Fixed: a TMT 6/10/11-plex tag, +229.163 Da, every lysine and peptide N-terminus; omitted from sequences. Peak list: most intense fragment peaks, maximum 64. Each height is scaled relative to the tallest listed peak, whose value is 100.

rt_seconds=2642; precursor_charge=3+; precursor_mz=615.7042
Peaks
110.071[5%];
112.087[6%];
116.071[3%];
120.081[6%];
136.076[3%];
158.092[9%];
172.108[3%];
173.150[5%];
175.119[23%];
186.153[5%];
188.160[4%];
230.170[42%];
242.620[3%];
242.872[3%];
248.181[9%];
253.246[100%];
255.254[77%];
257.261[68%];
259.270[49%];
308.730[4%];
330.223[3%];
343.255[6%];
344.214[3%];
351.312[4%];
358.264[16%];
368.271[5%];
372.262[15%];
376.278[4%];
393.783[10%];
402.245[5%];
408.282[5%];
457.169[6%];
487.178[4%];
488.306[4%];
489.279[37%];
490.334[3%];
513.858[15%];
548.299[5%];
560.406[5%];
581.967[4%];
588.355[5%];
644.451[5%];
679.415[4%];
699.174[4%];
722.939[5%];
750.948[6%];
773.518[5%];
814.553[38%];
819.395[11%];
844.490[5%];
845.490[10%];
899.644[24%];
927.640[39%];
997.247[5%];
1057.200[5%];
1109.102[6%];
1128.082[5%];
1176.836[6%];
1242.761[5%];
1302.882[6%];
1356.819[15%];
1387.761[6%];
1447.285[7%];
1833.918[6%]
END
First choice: GKVALVTGGDSGIGR
Reliability: 99%
Other contenders: none
Modified residues: only the fixed ones
Calculated monoisotopic mass: 1844.0885 Da
Explained intensity: 35%
Bond coverage: 9 of 14
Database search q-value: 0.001
Taxon: Pisum sativum
Measured neutral mass: 1844.091 Da
Peak assignments: 175.119 y1, 402.245 y4, 489.279 y5, 819.395 y9, 644.451 b2, 372.262 b3^2, 814.553 b4, 927.640 b5, 513.858 b6^2, 1356.819 b10, 750.948 b12^2, 158.092 y1-NH3, 899.644 a5, 112.087 Imm-R-NH3, 230.170 whole tag

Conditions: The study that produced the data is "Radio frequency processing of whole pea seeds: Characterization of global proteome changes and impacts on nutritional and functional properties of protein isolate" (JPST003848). Origin (species): Lathyrus oleraceus subsp. oleraceus. Experimental condition: material: seed protein isolate. Protein digestion was performed with trypsin. Instrument used: Q Exactive.